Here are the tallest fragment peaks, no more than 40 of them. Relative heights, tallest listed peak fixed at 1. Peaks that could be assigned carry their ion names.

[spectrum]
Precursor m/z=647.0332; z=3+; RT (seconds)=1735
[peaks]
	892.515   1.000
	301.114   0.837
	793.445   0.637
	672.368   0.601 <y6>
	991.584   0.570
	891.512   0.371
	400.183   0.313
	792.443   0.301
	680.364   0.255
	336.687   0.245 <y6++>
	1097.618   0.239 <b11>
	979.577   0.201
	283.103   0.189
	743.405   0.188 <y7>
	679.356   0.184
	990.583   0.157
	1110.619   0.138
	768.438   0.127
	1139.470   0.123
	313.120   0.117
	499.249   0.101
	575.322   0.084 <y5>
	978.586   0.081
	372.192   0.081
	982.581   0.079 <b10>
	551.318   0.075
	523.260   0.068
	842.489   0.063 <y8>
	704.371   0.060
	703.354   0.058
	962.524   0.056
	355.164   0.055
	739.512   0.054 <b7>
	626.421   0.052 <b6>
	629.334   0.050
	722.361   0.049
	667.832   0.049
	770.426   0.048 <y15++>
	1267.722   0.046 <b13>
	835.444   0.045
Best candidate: KLTGLLLGDADVAPGTELR
Chance of being right: 0.90
Mods: none
Calculated mass: 1938.0786 Da
Precursor mass error: -0.4 ppm

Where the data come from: organism=Myxococcus xanthus DK 1622. The sample: strain: DK1622 background; material: cells. Digestion protease: trypsin. The instrument was Orbitrap Exploris 480, and the fragmentation method was HCD.